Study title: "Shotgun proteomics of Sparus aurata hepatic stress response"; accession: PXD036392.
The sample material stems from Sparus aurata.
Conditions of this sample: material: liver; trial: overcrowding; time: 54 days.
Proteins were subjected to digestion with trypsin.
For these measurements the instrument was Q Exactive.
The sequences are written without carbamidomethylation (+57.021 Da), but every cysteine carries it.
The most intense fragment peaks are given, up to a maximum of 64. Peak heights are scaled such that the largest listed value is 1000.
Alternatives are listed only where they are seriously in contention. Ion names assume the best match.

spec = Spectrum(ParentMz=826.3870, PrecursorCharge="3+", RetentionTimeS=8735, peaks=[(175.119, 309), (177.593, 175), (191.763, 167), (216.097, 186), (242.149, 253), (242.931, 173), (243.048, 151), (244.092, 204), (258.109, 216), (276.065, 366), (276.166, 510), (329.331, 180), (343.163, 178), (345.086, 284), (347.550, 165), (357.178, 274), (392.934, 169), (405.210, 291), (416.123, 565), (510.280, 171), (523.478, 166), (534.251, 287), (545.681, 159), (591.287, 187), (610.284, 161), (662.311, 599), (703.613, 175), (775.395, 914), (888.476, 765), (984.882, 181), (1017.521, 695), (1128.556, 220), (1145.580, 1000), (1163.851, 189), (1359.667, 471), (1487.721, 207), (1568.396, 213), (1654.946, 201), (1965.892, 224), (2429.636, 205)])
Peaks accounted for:
175.12: y1 +R
276.17: y2 +T
405.21: y3 +E
534.25: y4 +E
662.31: y5 +Q
775.40: y6 +L
888.48: y7 +L
1017.52: y8 +E
1145.58: y9 +Q
1359.67: y11 +DV
1487.72: y12 +Q
276.07: b2 +DC
1128.56: y9-NH3
345.09: b3-H2O
416.12: b4-H2O
216.10: int SQ
242.15: int QL
244.09: int QD
258.11: int QE
343.16: int QDV
357.18: int LQD
Best candidate: DCSAVESQLQDVQELLQEETR
Chance of being right: 99%
Close rivals: nothing close
Molecular formula: C100H165N29O42S; Calculated monoisotopic mass: 2476.1388 Da; Precursor mass error: +0.2 ppm; Share of listed intensity explained: 72%; Backbone bonds with an ion: 12 of 20; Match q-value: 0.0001; Precursor neutral mass: 2476.139 Da; Residues whose order the peaks leave open: D1-C2, S3-L9, D11-V12